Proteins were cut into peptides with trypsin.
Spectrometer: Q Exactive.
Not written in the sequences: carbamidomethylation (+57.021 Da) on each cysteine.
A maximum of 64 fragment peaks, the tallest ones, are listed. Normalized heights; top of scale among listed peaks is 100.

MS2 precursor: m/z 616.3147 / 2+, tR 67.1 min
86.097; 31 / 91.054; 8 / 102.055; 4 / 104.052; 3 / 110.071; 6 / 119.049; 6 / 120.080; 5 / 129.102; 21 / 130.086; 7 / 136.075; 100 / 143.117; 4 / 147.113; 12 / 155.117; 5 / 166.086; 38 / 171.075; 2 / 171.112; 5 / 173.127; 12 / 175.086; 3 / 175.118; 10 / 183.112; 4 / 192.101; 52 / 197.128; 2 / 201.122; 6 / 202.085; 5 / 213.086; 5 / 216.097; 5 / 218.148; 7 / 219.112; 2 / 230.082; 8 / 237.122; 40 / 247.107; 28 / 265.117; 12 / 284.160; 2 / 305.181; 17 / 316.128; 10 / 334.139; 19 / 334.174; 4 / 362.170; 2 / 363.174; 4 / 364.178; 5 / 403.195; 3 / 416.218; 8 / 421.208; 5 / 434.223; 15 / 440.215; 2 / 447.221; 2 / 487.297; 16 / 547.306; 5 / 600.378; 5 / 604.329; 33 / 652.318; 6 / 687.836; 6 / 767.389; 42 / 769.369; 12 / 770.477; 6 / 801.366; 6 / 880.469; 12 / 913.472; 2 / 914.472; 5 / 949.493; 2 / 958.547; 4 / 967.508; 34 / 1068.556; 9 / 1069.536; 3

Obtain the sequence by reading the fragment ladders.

The precursor, m/z 616.3147 with charge state 2+, has neutral mass 1230.615 Da.

Take water plus a proton (19.018) as the start and read the y series from the C-terminus:
y1 147.113: +128.095 = K
y2 218.148: +71.035 = A
y3 305.181: +87.033 = S
y4 434.223: +129.042 = E
y5 547.306: +113.083 = L/I
y6 604.329: +57.023 = G
y7 767.389: +163.060 = Y
y8 880.469: +113.080 = L/I
y9 967.508: +87.039 = S
y10 1068.556: +101.048 = T
Spacing between the final y ion and MH+: 163.07 = Y

The spectrum is assigned to YTSLYGIESAK, calculated mass 1230.613 Da. The mass differences alone cannot distinguish L from I.

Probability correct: 99%
Peak labels:
ion	m/z
y1 +K	147.113
y2 +A	218.148
y3 +S	305.181
y4 +E	434.223
y5 +I	547.306
y6 +G	604.329
y7 +Y	767.389
y8 +L	880.469
y9 +S	967.508
y10 +T	1068.556
b2 +YT	265.117
y1-H2O	129.102
y1-NH3	130.086
y2-NH3	201.122
y4-H2O	416.218
y9-H2O	949.493
b2-H2O	247.107
b3-H2O	334.139
b4-H2O	447.221
a2	237.122
internal-GI-CO	143.117
internal-GI	171.112
internal-LYG	334.174
internal-SLYG	421.208
L/I immonium	86.097
E immonium	102.055
Y immonium	136.075